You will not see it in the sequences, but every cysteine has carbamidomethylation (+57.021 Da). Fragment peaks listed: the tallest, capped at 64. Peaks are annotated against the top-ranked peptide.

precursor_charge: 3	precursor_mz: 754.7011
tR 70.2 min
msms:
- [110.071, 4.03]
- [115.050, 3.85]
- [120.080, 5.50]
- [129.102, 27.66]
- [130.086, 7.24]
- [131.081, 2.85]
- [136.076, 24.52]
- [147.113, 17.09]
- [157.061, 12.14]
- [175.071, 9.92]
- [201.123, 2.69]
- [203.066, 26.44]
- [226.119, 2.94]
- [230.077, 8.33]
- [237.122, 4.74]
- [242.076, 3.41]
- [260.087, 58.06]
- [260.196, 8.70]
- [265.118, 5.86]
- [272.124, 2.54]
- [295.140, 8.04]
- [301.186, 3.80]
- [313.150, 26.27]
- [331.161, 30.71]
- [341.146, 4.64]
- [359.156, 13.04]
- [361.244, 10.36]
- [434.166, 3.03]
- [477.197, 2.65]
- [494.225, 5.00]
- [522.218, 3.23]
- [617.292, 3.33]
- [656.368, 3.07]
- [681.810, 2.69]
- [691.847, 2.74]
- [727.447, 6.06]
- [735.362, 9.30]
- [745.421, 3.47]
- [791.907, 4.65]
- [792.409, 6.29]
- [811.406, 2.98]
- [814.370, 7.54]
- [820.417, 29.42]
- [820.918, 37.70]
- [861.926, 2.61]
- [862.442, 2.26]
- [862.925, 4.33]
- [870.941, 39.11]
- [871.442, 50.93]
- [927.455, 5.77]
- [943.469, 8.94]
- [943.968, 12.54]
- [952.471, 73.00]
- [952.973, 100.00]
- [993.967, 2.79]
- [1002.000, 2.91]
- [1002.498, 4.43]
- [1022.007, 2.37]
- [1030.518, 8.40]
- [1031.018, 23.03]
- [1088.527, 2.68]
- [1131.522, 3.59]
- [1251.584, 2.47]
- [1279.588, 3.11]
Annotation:
147.11,y_1 +K
260.20,y_2 +L
361.24,y_3 +T
691.85,y_11^2
735.36,y_12^2 +S
791.91,y_13^2 +L
820.42,y_14^2 +G
870.94,y_15^2 +T
952.47,y_16^2 +Y
1002.00,y_17^2 +V
1030.52,y_18^2 +G
203.07,b_2 +SD
260.09,b_3 +G
359.16,b_4 +V
522.22,b_5 +Y
1251.58,b_12
129.10,y_1-18
130.09,y_1-17
811.41,y_14-18^2
943.47,y_16-18^2
1022.01,y_18-17^2
242.08,b_3-18
341.15,b_4-18
617.29,b_12-18^2
681.81,b_13-17^2
175.07,a_2
331.16,a_4
494.23,a_5
201.12,int(LS)
237.12,int(YT-28)
265.12,int(YT)
272.12,int(DGV)
136.08,imm Y
792.41,y_13^2 M+1
820.92,y_14^2 M+1
871.44,y_15^2 M+1
943.97,y_16-18^2 M+1
952.97,y_16^2 M+1
1002.50,y_17^2 M+1
Sequence: SDGVYTGLSTRNQETYETLK (confident, 99%)
Chemical formula: C96H152N26O37; Calculated monoisotopic mass: 2261.0812 Da; Bonds covered: 12 of 19; Neutral mass: 2261.081 Da; Order taken from the database: S1-D2, T10-N12, Q13-E17

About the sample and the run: The sample material stems from Homo sapiens. The sample: method: Q Exactive, LC-MS/MS. Proteins were subjected to digestion with trypsin. The fragments were produced by HCD.